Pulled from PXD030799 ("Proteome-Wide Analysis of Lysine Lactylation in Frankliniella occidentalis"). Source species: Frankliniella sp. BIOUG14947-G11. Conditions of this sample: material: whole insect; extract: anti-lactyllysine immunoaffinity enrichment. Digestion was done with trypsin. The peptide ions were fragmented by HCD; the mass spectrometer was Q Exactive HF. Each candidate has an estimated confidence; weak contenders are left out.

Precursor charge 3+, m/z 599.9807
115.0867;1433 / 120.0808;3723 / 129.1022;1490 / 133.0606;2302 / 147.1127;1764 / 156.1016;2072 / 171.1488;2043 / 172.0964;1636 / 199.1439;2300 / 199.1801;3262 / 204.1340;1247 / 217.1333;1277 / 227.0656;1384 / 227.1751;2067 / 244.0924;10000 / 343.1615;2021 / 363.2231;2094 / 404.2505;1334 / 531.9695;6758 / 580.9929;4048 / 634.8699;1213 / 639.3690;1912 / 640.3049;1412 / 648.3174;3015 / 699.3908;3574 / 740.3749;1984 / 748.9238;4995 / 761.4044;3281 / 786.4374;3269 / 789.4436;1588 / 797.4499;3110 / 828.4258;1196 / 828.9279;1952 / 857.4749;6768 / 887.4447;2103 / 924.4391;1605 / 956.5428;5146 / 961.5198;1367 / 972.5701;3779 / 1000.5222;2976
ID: AAK(lac)EHVESIIEDVSAK, low, 40%
Neutral mass: 1796.920 Da
What each peak is:
115.0867 a2
129.1022 y1-H2O
147.1127 y1
404.2505 y4
648.3174 y6
761.4044 y7
828.4258 y14++
828.9279 y14++ isotope
924.4391 b8
961.5198 y9